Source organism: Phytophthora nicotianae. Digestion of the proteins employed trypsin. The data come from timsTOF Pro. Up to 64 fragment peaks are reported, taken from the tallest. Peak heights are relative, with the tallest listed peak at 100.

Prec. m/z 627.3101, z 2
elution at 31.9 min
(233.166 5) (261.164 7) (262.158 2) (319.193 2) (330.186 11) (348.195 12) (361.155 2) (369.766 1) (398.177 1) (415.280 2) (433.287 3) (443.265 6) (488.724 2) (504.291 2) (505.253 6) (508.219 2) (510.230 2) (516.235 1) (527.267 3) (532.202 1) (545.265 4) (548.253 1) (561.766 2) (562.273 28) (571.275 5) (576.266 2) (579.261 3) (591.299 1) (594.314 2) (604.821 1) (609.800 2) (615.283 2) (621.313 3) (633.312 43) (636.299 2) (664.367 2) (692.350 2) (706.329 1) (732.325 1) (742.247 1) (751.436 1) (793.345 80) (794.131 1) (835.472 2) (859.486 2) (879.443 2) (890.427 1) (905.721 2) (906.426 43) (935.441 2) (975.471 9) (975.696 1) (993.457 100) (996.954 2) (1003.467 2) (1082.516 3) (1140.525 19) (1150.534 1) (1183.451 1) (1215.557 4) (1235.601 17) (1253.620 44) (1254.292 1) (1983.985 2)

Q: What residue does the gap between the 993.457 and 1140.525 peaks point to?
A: A residue mass of 147.068, that of phenylalanine (F), matches the observed gap of 147.068.

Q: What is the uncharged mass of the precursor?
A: Using (m/z − 1.00728) × 2, the mass is 1252.606 Da.

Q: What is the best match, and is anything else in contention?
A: LFSLC[+57.0215]AGWGSR (confidence 0.99)

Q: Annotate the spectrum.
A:
- y9, 993.457
- y7, 793.345
- precursor, 1253.620
- y6, 633.312
- y8, 906.426
- y5, 562.273
- y10, 1140.525
- b3, 348.195
- b3-H2O, 330.186
- b2, 261.164
- y4, 505.253
- b4-H2O, 443.265
- a2, 233.166
- b5, 621.313
- b6, 692.350
- y10-H2O 2+, 561.766
- y9-NH3 2+, 488.724
- internal SLC[+57.0215], 361.155
- b8, 935.441

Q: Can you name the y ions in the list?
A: y4, y5, y6, y7, y8, y9 and y10.

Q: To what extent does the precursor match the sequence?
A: That is an error of +2.7 ppm, since the calculated m/z is 627.3084.

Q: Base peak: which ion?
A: The peak at m/z 993.457 is y9: the last 9 residues (SLCAGWGSR), charge 1+.